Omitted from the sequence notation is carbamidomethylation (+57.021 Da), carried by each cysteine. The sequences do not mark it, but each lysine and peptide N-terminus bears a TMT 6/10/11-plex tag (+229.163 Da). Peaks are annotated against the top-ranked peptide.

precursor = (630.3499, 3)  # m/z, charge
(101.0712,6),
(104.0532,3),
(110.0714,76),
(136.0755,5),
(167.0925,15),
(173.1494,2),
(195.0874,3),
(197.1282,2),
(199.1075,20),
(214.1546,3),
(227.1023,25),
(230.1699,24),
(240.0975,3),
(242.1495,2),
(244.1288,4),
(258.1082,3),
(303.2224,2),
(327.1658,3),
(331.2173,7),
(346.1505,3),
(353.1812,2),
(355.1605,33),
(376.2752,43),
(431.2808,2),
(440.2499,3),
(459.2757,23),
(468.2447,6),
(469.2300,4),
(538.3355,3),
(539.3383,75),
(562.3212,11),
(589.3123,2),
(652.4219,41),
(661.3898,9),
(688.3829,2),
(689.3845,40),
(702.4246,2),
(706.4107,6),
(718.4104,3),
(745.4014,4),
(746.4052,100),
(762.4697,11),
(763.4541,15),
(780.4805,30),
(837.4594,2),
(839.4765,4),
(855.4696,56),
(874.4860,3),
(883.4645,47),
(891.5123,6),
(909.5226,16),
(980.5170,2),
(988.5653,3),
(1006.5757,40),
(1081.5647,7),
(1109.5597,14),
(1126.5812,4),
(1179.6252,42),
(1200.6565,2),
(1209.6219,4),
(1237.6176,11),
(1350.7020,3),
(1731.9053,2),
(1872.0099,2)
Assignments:
* 376.2752 = y1+ +K
* 539.3383 = y2+ +Y
* 652.4219 = y3+ +L
* 780.4805 = y4+ +Q
* 909.5226 = y5+ +E
* 1006.5757 = y6+ +P
* 1200.6565 = y8+ +GH
* 331.2173 = b1+ +T
* 459.2757 = b2+ +Q
* 689.3845 = b4+ +MV
* 746.4052 = b5+ +G
* 883.4645 = b6+ +H
* 980.5170 = b7+ +P
* 1109.5597 = b8+ +E
* 1237.6176 = b9+ +Q
* 1350.7020 = b10+ +L
* 762.4697 = y4-H2O+
* 763.4541 = y4-NH3+
* 891.5123 = y5-H2O+
* 988.5653 = y6-H2O+
* 303.2224 = a1+
* 431.2808 = a2+
* 562.3212 = a3+
* 661.3898 = a4+
* 718.4104 = a5+
* 855.4696 = a6+
* 1081.5647 = a8+
* 1209.6219 = a9+
* 167.0925 = int. GH-CO
* 195.0874 = int. GH
* 199.1075 = int. PE-CO
* 214.1546 = int. QL-CO
* 227.1023 = int. PE
* 240.0975 = int. EQ-H2O
* 242.1495 = int. QL
* 258.1082 = int. EQ
* 355.1605 = int. PEQ
* 468.2447 = int. PEQL
* 101.0712 = imm. Q
* 104.0532 = imm. M
* 110.0714 = imm. H
* 136.0755 = imm. Y
* 230.1699 = cleaved tag
Assignment: TQMVGHPEQLYK
ID confidence: almost certain, 99%
PTMs: only the fixed ones; Chemical formula: C79[13C]8H139N19[15N]2O23S; Explained intensity: 89%; Bonds covered: 10 of 11

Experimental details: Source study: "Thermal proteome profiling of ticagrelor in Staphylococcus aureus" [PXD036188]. The sample material stems from Staphylococcus aureus. Conditions of this sample: tmt mix: ticagrelor doses and temperatures (2D thermal proteome profiling). Peptides were generated by digestion with trypsin. Spectra from Q Exactive.